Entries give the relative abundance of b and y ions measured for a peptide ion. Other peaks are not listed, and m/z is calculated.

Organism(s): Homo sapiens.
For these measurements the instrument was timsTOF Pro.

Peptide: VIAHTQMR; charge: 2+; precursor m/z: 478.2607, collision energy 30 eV
213.160|0.217 <b2>
284.197|0.054 <b3>
306.159|0.123 <y2>
421.256|0.087 <b4>
434.218|0.173 <y3>
522.303|0.079 <b5>
535.266|0.864 <y4>
650.362|0.090 <b6>
672.325|0.421 <y5>
743.362|1.000 <y6>
781.403|0.033 <b7>
856.446|0.243 <y7>

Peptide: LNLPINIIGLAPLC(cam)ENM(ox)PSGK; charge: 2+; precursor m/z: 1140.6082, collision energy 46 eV
438.271|0.720 <b4>
551.355|1.000 <b5>
665.398|0.712 <b6>
778.482|0.680 <b7>
891.566|0.624 <b8>
938.371|0.440 <y8>
948.588|0.464 <b9>
1061.672|0.264 <b10>
1132.709|0.232 <b11>
1148.507|0.824 <y10>
1219.545|0.592 <y11>
1389.650|0.280 <y13>

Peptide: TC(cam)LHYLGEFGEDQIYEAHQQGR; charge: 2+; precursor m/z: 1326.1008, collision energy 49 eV
360.199|0.895 <y3>
675.292|0.895 <b5>
696.354|1.000 <y6>
974.440|0.748 <b8>
1229.602|0.979 <y10>

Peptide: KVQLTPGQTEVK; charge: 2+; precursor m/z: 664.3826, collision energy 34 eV
724.435|0.956 <b7>
758.404|0.822 <y7>
852.494|0.100 <b8>
972.536|1.000 <y9>
1082.584|0.300 <b10>
1100.595|0.489 <y10>